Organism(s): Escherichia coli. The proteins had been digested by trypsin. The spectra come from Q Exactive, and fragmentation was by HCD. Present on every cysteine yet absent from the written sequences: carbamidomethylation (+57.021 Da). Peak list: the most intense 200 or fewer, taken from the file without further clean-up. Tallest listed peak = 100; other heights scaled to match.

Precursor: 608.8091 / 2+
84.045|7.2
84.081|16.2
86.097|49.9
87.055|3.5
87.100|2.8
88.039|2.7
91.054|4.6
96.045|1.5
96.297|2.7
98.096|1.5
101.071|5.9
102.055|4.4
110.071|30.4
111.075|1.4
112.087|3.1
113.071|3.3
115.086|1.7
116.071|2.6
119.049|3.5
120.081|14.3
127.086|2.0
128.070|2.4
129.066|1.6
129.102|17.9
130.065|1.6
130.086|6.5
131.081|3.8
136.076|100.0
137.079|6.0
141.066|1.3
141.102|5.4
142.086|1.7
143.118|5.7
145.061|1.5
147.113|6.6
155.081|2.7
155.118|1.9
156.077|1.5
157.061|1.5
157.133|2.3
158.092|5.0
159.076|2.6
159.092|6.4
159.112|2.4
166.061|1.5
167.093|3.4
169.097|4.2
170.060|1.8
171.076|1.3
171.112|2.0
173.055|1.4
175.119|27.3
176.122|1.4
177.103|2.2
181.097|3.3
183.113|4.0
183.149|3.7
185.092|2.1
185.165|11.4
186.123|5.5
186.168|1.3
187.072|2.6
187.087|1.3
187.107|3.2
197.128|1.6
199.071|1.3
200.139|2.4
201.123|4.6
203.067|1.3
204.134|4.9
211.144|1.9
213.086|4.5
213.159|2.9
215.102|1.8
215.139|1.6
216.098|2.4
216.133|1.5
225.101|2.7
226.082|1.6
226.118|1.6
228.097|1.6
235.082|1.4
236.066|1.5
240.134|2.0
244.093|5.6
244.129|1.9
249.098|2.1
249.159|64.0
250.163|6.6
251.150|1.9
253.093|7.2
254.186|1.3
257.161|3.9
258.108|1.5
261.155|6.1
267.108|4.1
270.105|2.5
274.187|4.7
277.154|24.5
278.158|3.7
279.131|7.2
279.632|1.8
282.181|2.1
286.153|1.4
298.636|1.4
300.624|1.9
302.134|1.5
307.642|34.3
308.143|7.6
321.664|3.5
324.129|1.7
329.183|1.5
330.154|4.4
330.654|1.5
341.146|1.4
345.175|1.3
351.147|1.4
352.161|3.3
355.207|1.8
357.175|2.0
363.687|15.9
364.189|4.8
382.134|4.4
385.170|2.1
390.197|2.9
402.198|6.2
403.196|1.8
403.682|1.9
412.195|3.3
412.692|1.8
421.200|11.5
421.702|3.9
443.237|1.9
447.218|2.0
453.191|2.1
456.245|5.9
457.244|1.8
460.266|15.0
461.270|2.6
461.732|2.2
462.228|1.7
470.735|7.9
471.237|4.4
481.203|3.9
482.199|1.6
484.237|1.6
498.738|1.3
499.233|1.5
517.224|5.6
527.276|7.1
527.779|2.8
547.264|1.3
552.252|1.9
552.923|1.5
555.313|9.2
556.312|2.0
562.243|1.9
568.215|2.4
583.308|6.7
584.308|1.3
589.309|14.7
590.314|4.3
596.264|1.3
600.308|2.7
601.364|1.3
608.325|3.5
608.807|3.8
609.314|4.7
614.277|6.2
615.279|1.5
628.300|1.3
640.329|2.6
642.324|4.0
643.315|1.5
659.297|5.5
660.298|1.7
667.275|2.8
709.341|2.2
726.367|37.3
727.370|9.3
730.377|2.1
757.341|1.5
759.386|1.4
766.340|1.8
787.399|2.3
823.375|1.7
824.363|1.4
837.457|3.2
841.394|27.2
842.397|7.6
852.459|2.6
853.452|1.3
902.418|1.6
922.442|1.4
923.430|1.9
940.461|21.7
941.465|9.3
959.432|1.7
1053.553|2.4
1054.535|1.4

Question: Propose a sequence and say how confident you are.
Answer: YLVDHEWVR
Chance of being right: 0.99
Close rivals: none found

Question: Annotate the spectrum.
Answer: 84.045 (immonium E-H2O), 86.097 (immonium L/I), 87.100 (immonium L/I iso1), 88.039 (immonium D), 102.055 (immonium E), 110.071 (immonium H), 111.075 (immonium H iso1), 112.087 (immonium R-NH3), 136.076 (immonium Y), 137.079 (immonium Y iso1), 158.092 (y1-NH3), 159.092 (immonium W), 175.119 (y1), 176.122 (y1 iso1), 185.165 (int LV-CO), 186.168 (int LV-CO iso1), 187.107 (int VD-CO), 213.159 (int LV), 215.102 (int VD), 249.098 (int HE-H2O), 249.159 (a2), 250.163 (a2 iso1), 253.093 (int DH), 257.161 (y2-NH3), 267.108 (int HE), 274.187 (y2), 277.154 (b2), 278.158 (b2 iso1), 286.153 (y4-H2O++), 352.161 (int VDH), 363.687 (y5++), 364.189 (y5++ iso1), 382.134 (int DHE), 412.195 (y6-H2O++), 421.200 (y6++), 421.702 (y6++ iso1), 443.237 (y3-NH3), 460.266 (y3), 461.270 (y3 iso1), 461.732 (y7-H2O++), 470.735 (y7++), 471.237 (y7++ iso1), 481.203 (int VDHE), 527.276 (y8++), 527.779 (y8++ iso1), 552.252 (int HEWV), 568.215 (int DHEW), 589.309 (y4), 590.314 (y4 iso1), 608.807 (precursor++), 609.314 (precursor++ iso1), 709.341 (y5-NH3), 726.367 (y5), 727.370 (y5 iso1), 824.363 (y6-NH3), 841.394 (y6), 842.397 (y6 iso1), 923.430 (y7-NH3), 940.461 (y7), 941.465 (y7 iso1), 1053.553 (y8)

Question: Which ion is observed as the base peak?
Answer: The peak at m/z 136.076 comes from immonium Y, that is, the immonium ion of tyrosine.

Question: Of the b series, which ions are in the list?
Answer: b2.

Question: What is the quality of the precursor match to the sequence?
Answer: The expected m/z is 608.8091, making the error 0.0 ppm.

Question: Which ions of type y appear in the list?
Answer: y1, y2, y3, y4, y5, y6, y7 and y8.